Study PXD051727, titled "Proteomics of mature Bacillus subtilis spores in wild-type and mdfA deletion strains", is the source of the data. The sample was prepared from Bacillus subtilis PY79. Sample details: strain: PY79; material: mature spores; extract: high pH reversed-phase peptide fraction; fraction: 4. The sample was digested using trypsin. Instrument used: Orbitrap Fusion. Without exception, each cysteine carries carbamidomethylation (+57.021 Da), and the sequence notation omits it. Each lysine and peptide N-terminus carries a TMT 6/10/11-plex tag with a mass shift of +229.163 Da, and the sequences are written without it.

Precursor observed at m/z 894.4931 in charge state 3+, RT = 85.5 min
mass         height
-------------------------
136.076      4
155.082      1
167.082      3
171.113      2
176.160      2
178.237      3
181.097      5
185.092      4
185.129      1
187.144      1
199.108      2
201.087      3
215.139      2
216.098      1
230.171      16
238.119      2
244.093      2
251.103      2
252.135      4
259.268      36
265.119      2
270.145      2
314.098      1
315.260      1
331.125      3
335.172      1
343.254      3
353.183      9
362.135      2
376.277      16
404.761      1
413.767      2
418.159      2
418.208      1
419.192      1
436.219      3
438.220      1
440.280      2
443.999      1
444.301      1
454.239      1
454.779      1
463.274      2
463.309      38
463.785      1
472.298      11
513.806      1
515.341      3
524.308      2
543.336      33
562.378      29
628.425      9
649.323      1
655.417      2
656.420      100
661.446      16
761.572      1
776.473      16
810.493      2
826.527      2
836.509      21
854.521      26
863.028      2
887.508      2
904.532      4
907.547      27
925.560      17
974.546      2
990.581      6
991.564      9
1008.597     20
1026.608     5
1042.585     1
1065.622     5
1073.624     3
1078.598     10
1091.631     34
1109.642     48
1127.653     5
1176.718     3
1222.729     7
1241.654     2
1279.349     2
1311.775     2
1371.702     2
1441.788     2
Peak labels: 376.277 -> y1+, 463.309 -> y2+, 562.378 -> y3+, 661.446 -> y4+, 776.473 -> y5+, 904.532 -> y6+, 991.564 -> y7+, 1078.598 -> y8+, 1241.654 -> y9+, 343.254 -> b1+, 472.298 -> b2+, 543.336 -> b3+, 656.420 -> b4+, 854.521 -> b6+, 925.560 -> b7+, 1026.608 -> b8+, 1127.653 -> b9+, 1311.775 -> b11+, 887.508 -> y6-NH3+, 974.546 -> y7-NH3+, 836.509 -> b6-H2O+, 907.547 -> b7-H2O+, 1008.597 -> b8-H2O+, 1109.642 -> b9-H2O+, 1222.729 -> b10-H2O+, 315.260 -> a1+, 444.301 -> a2+, 515.341 -> a3+, 628.425 -> a4+, 826.527 -> a6+, 171.113 -> int PT-CO, 181.097 -> int PT-H2O, 185.129 -> int AL, 187.144 -> int TL-CO, 199.108 -> int PT, 201.087 -> int EA, 215.139 -> int TL, 216.098 -> int SQ, 244.093 -> int QD, 251.103 -> int YS, 252.135 -> int PTA-H2O, 270.145 -> int PTA, 331.125 -> int SQD, 418.159 -> int SSQD, 136.076 -> imm. Y, 230.171 -> cleaved tag
Peptide matches:
- LEALPTATTLAEYSSQDVVSK: very strong
Molecular formula: C113[13C]8H199N25[15N]2O40
Calculated monoisotopic mass: 2680.4577 Da
Share of listed intensity explained: 78%
From protein: Uncharacterized protein YteA (yteA, P42408)
Protein positions: 106-126
Taxon: Bacillus subtilis
Observed mass: 2680.457 Da
Order not fixed by the main ion series: P5-T6, L10-A11